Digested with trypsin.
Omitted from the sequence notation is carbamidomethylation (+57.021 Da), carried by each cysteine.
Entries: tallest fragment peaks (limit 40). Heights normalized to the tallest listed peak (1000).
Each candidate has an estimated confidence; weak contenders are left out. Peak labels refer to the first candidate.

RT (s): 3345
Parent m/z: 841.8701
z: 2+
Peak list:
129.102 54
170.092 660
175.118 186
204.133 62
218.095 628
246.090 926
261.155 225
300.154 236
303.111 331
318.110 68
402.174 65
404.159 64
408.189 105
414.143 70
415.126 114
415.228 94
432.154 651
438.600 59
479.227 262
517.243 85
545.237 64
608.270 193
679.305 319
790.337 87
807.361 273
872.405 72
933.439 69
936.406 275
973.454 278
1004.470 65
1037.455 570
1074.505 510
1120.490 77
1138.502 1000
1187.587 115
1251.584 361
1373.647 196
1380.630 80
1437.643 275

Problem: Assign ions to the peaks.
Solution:
- y2 +GK, 204.133
- y3 +G, 261.155
- y5 +SM, 479.227
- y6 +E, 608.270
- y7 +A, 679.305
- y8 +Q, 807.361
- y9 +E, 936.406
- y10 +T, 1037.455
- y11 +T, 1138.502
- y12 +I, 1251.584
- y13 +E, 1380.630
- y14 +G, 1437.643
- b2 +NM, 246.090
- b3 +G, 303.111
- b4 +E, 432.154
- b5 +I, 545.237
- y1-H2O, 129.102
- y8-NH3, 790.337
- y11-H2O, 1120.490
- b4-H2O, 414.143
- b4-NH3, 415.126
- a2, 218.095
- a4, 404.159
- a5, 517.243
- int GEI, 300.154
- int MGE, 318.110

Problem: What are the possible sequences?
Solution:
1. NMGEITTEQAESMGGK, probability 99%

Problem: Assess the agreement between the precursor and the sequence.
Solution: Taking 841.8716 as the calculated m/z, the error equals -1.8 ppm.

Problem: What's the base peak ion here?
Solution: Ion: y11. m/z: 1138.502. Corresponds to the last 11 residues (TTEQAESMGGK), charge 1+.

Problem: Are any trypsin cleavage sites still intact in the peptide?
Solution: No, none.